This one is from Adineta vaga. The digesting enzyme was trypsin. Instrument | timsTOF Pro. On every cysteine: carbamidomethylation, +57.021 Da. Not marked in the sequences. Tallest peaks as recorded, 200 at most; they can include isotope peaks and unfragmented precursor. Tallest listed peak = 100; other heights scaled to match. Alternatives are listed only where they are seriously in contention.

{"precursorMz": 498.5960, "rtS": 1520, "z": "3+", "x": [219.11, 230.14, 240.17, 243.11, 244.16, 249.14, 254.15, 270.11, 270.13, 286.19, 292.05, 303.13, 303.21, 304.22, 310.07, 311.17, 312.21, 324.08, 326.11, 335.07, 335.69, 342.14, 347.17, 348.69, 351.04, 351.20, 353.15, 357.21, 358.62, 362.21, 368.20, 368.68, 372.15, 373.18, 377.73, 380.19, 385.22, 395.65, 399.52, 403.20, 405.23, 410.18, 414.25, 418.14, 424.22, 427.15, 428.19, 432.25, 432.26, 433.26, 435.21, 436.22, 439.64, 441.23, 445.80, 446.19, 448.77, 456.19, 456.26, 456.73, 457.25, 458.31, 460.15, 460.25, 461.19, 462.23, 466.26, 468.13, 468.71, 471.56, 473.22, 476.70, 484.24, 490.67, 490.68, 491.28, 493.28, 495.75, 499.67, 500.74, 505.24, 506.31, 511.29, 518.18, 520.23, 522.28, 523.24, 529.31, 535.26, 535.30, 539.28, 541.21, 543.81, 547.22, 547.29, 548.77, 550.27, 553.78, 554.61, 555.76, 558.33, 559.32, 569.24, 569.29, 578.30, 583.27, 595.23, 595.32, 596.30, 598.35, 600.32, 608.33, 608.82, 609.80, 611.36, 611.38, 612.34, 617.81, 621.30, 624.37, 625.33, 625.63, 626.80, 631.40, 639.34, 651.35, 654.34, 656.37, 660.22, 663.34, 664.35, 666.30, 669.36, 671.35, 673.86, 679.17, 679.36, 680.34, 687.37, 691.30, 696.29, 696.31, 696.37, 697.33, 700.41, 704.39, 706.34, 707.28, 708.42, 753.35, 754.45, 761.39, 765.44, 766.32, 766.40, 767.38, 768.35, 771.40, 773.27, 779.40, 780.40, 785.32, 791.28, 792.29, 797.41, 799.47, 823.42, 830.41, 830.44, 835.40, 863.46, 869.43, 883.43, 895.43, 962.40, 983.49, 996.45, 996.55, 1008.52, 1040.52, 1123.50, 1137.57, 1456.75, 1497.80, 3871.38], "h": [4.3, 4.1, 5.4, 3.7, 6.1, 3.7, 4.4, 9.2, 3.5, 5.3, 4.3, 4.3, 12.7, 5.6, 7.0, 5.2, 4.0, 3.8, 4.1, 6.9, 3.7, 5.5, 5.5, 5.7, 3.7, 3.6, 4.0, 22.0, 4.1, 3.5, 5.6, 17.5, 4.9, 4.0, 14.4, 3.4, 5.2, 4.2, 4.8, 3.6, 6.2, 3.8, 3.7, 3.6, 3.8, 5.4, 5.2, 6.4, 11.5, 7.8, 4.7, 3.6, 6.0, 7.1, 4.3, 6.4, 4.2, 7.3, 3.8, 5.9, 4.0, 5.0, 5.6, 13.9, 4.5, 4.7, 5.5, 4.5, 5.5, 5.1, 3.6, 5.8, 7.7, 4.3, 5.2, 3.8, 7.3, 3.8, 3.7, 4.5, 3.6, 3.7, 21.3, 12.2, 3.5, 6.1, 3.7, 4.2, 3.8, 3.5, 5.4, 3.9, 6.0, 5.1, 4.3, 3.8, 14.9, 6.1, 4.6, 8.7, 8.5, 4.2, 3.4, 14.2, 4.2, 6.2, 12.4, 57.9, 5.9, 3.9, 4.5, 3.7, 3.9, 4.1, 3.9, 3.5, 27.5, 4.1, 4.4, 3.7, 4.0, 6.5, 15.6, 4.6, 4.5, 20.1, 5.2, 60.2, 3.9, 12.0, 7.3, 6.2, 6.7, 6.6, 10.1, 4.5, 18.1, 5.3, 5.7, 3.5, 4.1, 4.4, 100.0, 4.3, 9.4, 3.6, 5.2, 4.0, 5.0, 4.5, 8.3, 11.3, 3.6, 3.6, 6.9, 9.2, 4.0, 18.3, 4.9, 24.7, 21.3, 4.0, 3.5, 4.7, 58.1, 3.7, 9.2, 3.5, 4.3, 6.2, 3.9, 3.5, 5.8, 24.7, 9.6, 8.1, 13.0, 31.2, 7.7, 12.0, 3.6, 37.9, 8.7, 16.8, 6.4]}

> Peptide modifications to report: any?
No.

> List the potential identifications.
- KLDPGWTTYEKR - 99%

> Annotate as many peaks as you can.
270.11 int DPG; 286.19 y2-NH3+; 303.21 y2+; 304.22 y2+ M+1; 348.69 y5++; 357.21 b3+; 432.26 y3+; 441.23 b8-H2O++; 456.19 int DPGW; 493.28 b5-H2O+; 511.29 b5+; 569.29 y9++; 595.32 y4+; 626.80 y10++; 679.36 b6-H2O+; 680.34 b6-NH3+; 696.37 y5+; 779.40 y6-H2O+; 780.40 y6-H2O+ M+1; 797.41 y6+; 983.49 y7+; 1040.52 y8+; 1137.57 y9+

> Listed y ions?
y2, y3, y4, y5, y6, y7, y8, y9 and y10.

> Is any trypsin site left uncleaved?
2 missed: after K1 and K11.

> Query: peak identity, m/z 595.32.
The peak at m/z 595.32 is the ion y4+, which here means the last 4 residues (YEKR), charge 1+.